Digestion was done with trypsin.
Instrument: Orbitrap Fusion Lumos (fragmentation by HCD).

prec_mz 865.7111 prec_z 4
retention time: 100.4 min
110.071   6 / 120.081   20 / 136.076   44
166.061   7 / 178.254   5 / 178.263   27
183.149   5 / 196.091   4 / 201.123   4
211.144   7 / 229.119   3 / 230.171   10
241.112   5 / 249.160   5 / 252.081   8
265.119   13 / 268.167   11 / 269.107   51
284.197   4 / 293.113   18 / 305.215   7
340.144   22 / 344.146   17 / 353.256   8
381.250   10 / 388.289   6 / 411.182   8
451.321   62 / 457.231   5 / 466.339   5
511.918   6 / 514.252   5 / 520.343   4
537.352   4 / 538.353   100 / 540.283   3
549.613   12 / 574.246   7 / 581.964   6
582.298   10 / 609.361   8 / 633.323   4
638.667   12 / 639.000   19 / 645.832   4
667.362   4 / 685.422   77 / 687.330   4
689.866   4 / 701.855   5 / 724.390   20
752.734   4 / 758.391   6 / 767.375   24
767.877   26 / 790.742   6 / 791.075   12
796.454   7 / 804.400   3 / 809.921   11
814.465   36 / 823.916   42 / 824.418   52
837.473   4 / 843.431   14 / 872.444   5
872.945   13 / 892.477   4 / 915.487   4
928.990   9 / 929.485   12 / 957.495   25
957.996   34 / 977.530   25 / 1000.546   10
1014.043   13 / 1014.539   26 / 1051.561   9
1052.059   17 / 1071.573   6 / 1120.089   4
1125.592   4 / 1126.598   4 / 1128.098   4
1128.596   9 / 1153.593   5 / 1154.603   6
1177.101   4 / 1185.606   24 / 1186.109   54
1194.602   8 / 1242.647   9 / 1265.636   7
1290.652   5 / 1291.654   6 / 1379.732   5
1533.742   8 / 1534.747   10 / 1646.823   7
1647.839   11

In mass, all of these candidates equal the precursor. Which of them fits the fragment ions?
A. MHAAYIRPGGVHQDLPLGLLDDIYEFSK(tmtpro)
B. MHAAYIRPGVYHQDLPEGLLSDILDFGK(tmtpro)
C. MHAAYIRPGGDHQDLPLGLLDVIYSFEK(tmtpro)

Choice A (MHAAYIRPGGVHQDLPLGLLDDIYEFSK(tmtpro)). The counts of b and y ions that match are 29 for A, 7 for B and 11 for C.

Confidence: very high
Peaks accounted for: 110.07 = H immonium; 120.08 = F immonium; 136.08 = Y immonium; 183.15 = internal LP-CO; 201.12 = internal DL-CO; 211.14 = internal LP; 229.12 = internal DL; 241.11 = a2+; 265.12 = internal YE-CO; 268.17 = internal PLG; 269.11 = b2+; 284.20 = internal LGL; 293.11 = internal YE; 305.22 = cleaved tag; 340.14 = b3+; 344.15 = internal LDD; 381.25 = internal LPLG; 411.18 = b4+; 451.32 = y1+; 457.23 = internal LLDD; 511.92 = b14+++; 520.34 = y2-H2O+; 538.35 = y2+; 549.61 = b15+++; 574.25 = b5+; 581.96 = b16+++; 582.30 = b16+++ M+1; 609.36 = internal PLGLLD; 638.67 = b18+++; 639.00 = b18+++ M+1; 645.83 = b12++; 685.42 = y3+; 687.33 = b6+; 767.38 = b14++; 767.88 = b14++ M+1; 790.74 = b22+++; 791.08 = b22+++ M+1; 796.45 = y4-H2O+; 814.47 = y4+; 823.92 = b15++; 824.42 = b15++ M+1; 843.43 = b7+; 872.44 = b16++; 928.99 = b17++; 929.49 = b17++ M+1; 957.50 = b18++; 958.00 = b18++ M+1; 977.53 = y5+; 1014.04 = b19++; 1014.54 = b19++ M+1; 1128.10 = b21++; 1128.60 = b21++ M+1; 1153.59 = b11+; 1154.60 = b11+ M+1; 1177.10 = b22-NH3++; 1185.61 = b22++; 1186.11 = b22++ M+1; 1290.65 = b12+; 1291.65 = b12+ M+1; 1533.74 = b14+; 1534.75 = b14+ M+1; 1646.82 = b15+; 1647.84 = b15+ M+1